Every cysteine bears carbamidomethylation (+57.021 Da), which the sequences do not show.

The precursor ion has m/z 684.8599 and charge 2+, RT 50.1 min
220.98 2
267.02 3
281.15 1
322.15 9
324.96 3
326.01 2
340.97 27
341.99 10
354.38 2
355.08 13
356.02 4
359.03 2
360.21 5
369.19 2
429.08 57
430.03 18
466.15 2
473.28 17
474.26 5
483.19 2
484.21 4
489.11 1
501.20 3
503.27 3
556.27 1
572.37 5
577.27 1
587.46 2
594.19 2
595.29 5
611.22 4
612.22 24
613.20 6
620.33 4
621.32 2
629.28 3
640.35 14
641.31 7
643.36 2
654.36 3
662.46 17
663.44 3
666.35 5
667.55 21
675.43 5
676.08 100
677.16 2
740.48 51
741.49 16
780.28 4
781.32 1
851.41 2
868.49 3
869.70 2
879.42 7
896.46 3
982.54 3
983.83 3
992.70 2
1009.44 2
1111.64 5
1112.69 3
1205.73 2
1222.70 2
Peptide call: QEENQPAVLNVK
Certainty: 0.99
Mods: none
Formula: C58H97N17O21
Monoisotopic mass: 1367.7045 Da
Precursor mass error: +0.6 ppm
Explained intensity: 53%
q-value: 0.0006
Source protein: YtkA-like domain-containing protein (HNR31_001013, A0A7V9Z5B5)
Interpreted peaks:
220.98 2 ?
267.02 3 ?
281.15 1 ?
322.15 9 y6(2+)
324.96 3 ?
326.01 2 ?
340.97 27 ?
341.99 10 ?
354.38 2 ?
355.08 13 ?
356.02 4 ?
359.03 2 ?
360.21 5 y3
369.19 2 ?
429.08 57 ?
430.03 18 ?
466.15 2 ?
473.28 17 y4
474.26 5 y4 iso1
483.19 2 b4-H2O
484.21 4 b4-NH3
489.11 1 ?
501.20 3 b4
503.27 3 ?
556.27 1 ?
572.37 5 y5
577.27 1 ?
587.46 2 ?
594.19 2 ?
595.29 5 ?
611.22 4 b5-H2O
612.22 24 b5-NH3
613.20 6 b5-NH3 iso1
620.33 4 ?
621.32 2 ?
629.28 3 b5
640.35 14 ?
641.31 7 ?
643.36 2 ?
654.36 3 ?
662.46 17 ?
663.44 3 ?
666.35 5 ?
667.55 21 ?
675.43 5 ?
676.08 100 p-H2O(2+)
677.16 2 ?
740.48 51 y7
741.49 16 y7 iso1
780.28 4 b7-NH3
781.32 1 b7-NH3 iso1
851.41 2 y8-NH3
868.49 3 y8
869.70 2 ?
879.42 7 b8-NH3
896.46 3 b8
982.54 3 y9
983.83 3 ?
992.70 2 ?
1009.44 2 b9
1111.64 5 y10
1112.69 3 y10 iso1
1205.73 2 ?
1222.70 2 ?

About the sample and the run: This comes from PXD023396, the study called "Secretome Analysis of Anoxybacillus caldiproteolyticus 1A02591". Sample source (organism): Thermaerobacillus caldiproteolyticus. Conditions of this sample: strain: 1A02591; material: culture supernatant (secretome); medium: casein medium (0.3% casein, 0.2% yeast extract, artificial seawater, pH 7.5); time: 12 h growth at 55°C; extract: TCA/acetone precipitated proteins, trypsin digest; genome: JAEILW000000000. The protein sample was treated with trypsin for digestion. MS2 spectra: CID, acquired on LTQ Orbitrap Elite. Fragment m/z values are accurate only to about 0.5.